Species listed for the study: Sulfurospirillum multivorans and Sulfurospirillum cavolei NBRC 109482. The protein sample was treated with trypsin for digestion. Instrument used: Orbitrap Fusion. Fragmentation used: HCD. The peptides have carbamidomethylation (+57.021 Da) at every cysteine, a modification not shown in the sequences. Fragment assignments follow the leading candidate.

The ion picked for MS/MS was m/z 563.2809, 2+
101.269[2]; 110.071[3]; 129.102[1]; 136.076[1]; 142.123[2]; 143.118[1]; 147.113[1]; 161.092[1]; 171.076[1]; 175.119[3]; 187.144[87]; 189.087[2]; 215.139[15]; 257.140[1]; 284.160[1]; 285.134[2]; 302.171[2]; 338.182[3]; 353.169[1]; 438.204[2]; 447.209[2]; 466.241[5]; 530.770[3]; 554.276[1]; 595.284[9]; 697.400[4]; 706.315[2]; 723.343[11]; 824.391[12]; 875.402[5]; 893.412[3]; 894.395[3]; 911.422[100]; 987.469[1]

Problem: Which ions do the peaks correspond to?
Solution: 175.119 -> y1; 338.182 -> y2; 466.241 -> y3; 595.284 -> y4; 723.343 -> y5; 824.391 -> y6; 911.422 -> y7; 215.139 -> b2; 302.171 -> b3; 706.315 -> y5-NH3; 353.169 -> y5-H2O++; 893.412 -> y7-H2O; 894.395 -> y7-NH3; 447.209 -> y7-H2O++; 284.160 -> b3-H2O; 187.144 -> a2; 554.276 -> parent-H2O++; 161.092 -> ST-CO internal; 171.076 -> ST-H2O internal; 189.087 -> ST internal; 136.076 -> imm. Y

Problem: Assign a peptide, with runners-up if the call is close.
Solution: TISTQEQYR (0.99)